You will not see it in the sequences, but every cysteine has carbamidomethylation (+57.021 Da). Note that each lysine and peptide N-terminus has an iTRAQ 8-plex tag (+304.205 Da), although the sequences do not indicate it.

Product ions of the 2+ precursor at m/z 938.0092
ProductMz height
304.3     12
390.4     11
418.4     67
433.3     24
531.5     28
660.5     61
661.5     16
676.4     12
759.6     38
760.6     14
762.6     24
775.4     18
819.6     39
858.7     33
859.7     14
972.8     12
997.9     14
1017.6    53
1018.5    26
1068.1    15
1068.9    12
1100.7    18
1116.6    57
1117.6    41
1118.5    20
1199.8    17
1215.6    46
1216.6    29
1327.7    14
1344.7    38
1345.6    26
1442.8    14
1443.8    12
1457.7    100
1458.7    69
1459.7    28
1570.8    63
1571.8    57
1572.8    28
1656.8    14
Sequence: ILEVVNQVQDEER
Confidence: confident
Competing matches: nothing close
PTMs: only the fixed ones
Chemical formula: C73[13C]7H135N22[15N]O28
Theoretical neutral mass: 1874.0052 Da
Mass error: -0.7 ppm
Matched intensity: 75%
Bonds covered: 10 of 12
Residues the ladder does not order: Q9-D10, E12-R13
Fragment assignments: y2 (304.3), a1 (390.4), b1 (418.4), y3 (433.3), b2 (531.5), b3 (660.5), b3 M+1 (661.5), y5 (676.4), b4 (759.6), b4 M+1 (760.6), y6 (775.4), b5 (858.7), b5 M+1 (859.7), b6 (972.8), y8 (1017.6), y8 M+1 (1018.5), b7 (1100.7), y9 (1116.6), y9 M+1 (1117.6), b8 (1199.8), y10 (1215.6), y10 M+1 (1216.6), y11-17 or b9 (1327.7), y11 (1344.7), y11 M+1 (1345.6), b10 (1442.8), b10 M+1 (1443.8), y12 (1457.7), y12 M+1 (1458.7)

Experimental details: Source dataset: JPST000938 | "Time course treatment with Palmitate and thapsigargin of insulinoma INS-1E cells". The sample was sourced from Rattus rattus. Sample conditions: material: INS-1E insulinoma cells; strain: INS-1E. Enzyme: trypsin. Setup: LTQ Orbitrap Velos, CID. Fragment masses are of low resolution, good to about 0.5 m/z.